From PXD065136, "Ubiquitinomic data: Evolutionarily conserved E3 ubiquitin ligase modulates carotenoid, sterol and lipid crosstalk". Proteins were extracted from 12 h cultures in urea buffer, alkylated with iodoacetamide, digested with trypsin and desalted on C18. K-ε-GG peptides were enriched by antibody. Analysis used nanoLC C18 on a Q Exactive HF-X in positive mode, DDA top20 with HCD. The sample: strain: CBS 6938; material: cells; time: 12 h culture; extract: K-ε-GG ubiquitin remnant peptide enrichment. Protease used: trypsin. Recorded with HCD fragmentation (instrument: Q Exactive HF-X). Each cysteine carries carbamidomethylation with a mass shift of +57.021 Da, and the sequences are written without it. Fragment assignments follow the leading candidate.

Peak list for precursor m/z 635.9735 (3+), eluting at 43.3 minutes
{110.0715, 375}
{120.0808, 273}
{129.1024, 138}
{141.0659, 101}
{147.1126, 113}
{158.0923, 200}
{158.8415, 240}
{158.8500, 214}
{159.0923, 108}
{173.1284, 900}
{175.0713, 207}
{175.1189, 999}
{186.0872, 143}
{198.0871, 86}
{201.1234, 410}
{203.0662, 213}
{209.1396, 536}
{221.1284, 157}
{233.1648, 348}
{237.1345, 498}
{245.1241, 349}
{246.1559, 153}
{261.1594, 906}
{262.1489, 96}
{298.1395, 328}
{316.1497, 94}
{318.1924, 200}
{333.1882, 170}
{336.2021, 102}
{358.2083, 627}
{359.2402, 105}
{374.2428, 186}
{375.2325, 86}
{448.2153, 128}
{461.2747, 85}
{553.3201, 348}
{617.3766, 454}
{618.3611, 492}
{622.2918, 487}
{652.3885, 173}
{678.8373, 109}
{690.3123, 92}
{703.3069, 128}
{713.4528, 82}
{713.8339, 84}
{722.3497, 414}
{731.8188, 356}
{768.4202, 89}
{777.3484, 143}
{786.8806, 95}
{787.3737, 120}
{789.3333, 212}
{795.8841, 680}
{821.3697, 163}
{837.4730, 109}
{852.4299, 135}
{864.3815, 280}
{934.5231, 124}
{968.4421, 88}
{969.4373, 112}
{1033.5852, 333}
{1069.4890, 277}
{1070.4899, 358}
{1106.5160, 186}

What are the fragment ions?
175.1189 y1, 246.1559 y2, 333.1882 y3, 448.2153 y4, 690.3123 y6, 777.3484 y7, 864.3815 y8, 1106.5160 y9, 622.2918 y10 2+, 678.8373 y11 2+, 722.3497 y12 2+, 795.8841 y13 2+, 852.4299 y14 2+, 203.0662 b2, 316.1497 b3, 158.0923 y1-NH3, 713.8339 y12-NH3 2+, 786.8806 y13-H2O 2+, 298.1395 b3-H2O, 175.0713 a2, 461.2747 internal-LFSL, 110.0715 immonium H, 120.0808 immonium F

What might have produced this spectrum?
DSLFSLHK[+114.0429]SSNQDSAR, 0.99

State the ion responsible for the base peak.
Identity of m/z 175.1189: y1 - the last residue (R), charge 1+.